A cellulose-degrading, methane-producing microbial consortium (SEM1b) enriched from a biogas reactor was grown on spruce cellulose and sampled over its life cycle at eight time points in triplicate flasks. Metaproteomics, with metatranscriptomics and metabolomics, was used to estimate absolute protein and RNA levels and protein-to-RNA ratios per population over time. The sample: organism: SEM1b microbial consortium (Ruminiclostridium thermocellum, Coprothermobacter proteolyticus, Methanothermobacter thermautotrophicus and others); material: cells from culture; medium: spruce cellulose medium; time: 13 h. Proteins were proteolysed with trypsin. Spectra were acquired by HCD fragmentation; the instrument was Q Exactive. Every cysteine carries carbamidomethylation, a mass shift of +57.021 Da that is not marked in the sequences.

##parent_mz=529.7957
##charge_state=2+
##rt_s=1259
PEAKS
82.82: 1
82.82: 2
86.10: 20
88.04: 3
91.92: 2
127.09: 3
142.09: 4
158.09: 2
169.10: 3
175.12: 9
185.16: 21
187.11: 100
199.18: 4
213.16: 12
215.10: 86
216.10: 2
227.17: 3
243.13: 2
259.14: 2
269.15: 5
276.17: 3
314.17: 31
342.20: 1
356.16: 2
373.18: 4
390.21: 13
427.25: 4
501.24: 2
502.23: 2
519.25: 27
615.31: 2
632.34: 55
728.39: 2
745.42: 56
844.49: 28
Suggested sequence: DVVLIDTAGR
Confidence: tentative, 50%
Other contenders: DVVIIDTAGR (tentative, 50%)
Mass alone cannot separate the I and L versions.
Peak annotations for the leading candidate: 187.11 a2, 215.10 b2, 745.42 y7, 632.34 y6, 314.17 b3, 844.49 y8, 519.25 y5, 185.16 VL-CO internal, 86.10 imm L/I, 213.16 VL internal, 175.12 y1, 199.18 LI-CO internal, 427.25 b4, 88.04 a1, 227.17 LI internal, 615.31 y6-NH3, 158.09 y1-NH3, 502.23 y5-NH3, 728.39 y7-NH3, 501.24 y5-H2O, 342.20 LID internal